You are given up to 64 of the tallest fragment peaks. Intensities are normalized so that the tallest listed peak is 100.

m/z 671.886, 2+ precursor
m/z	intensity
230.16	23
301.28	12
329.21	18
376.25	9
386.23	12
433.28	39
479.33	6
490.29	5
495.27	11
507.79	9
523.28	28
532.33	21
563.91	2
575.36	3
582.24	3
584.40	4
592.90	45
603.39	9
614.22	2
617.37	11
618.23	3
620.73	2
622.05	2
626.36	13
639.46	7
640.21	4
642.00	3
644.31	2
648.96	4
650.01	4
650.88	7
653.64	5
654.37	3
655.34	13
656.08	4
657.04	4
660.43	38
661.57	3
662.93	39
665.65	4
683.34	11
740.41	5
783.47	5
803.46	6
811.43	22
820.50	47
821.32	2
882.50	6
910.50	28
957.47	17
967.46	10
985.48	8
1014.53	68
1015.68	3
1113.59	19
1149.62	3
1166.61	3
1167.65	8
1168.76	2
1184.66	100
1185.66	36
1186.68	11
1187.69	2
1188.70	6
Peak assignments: y1 376.25 | y2 433.28 | y3 532.33 | y4 603.39 | y5 660.43 | y6 820.50 | y7 957.47 | y7^2 479.33 | y8 1014.53 | y8^2 507.79 | b1 329.21 | b2 386.23 | b3 523.28 | b4 683.34 | b5 740.41 | b6 811.43 | b7 910.50 | b8 967.46 | y6-NH3 803.46 | a1 301.28 | a3 495.27 | a4 655.34 | a6 783.47 | a7 882.50 | prec-H2O^2 662.93 | y5 iso1 661.57 | y6 iso1 821.32 | y8 iso1 1015.68
Best match: [+229.1629]-VGHC[+57.0215]GAVGK[+229.1629] - high, 99%
Mods: a TMT 6/10/11-plex tag on the N-terminus, carbamidomethylation on C4 and a TMT 6/10/11-plex tag on K9 | Monoisotopic mass: 1341.7593 Da | Share of listed intensity explained: 57% | Bond coverage: 8 of 8 | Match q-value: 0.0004 | Species: Rattus norvegicus | Neutral mass: 1341.757 Da | Residues whose order the peaks leave open: none

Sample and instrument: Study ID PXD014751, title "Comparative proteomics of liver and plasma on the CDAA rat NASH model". The sample originates from Rattus norvegicus. Sample conditions: strain: Han Wistar (RjHan:WI); time: 12 weeks on diet; diet: CDAA and CSAA animals mixed in one TMT plex. The proteins were cleaved with trypsin. Measured on Orbitrap Fusion Lumos (CID). Fragments were measured at unit resolution, so match them within 0.5 m/z.